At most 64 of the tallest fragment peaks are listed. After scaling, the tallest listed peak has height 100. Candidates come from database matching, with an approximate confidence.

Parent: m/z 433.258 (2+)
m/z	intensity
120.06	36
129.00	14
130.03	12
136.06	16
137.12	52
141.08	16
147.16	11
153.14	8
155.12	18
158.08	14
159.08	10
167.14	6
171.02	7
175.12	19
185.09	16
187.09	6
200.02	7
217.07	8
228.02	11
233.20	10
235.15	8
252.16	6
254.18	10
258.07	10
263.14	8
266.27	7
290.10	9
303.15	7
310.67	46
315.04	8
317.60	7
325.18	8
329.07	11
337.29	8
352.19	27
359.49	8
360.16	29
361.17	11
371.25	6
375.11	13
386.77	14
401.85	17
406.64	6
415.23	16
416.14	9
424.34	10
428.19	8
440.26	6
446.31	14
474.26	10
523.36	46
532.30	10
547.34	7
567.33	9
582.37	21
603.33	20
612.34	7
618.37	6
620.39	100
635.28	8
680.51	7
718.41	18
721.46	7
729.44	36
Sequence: K[Label:13C(6)15N(2)]FAADAVK[Label:13C(6)15N(2)] [firm]
Modified residues: a heavy SILAC label on K1 and a heavy SILAC label on K8; Elemental formula: C27[13C]12H64N6[15N]4O11; Explained intensity: 28%; Cleavages seen: 6 of 7; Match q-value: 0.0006; Protein match: Transaldolase (TALDO1, P37837); Position in protein: 314-321; Species: Homo sapiens; Measured neutral mass: 864.501 Da
What each peak is: 155.12 y1 | 254.18 y2 | 325.18 y3 | 440.26 y4 | 582.37 y6 | 729.44 y7 | 612.34 b6 | 137.12 y1-H2O | 266.27 b2-H2O | 337.29 b3-H2O | 523.36 b5-H2O | 424.34 prec-H2O++ | 120.06 imm(F)

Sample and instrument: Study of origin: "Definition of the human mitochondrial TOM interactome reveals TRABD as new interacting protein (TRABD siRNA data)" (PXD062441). The sample was sourced from Homo sapiens. The sample: strain: HEK293 Flp-In T-REx; material: whole cell lysate; medium: SILAC DMEM high glucose with 10% dialyzed FBS; time: 72 h after siRNA transfection; silac mix: TRABD siRNA versus non-targeting siRNA. Enzyme used for proteolysis: trypsin. MS2 spectra: HCD, acquired on Orbitrap Ascend. Low-resolution MS/MS; allow 0.5 m/z on fragment masses.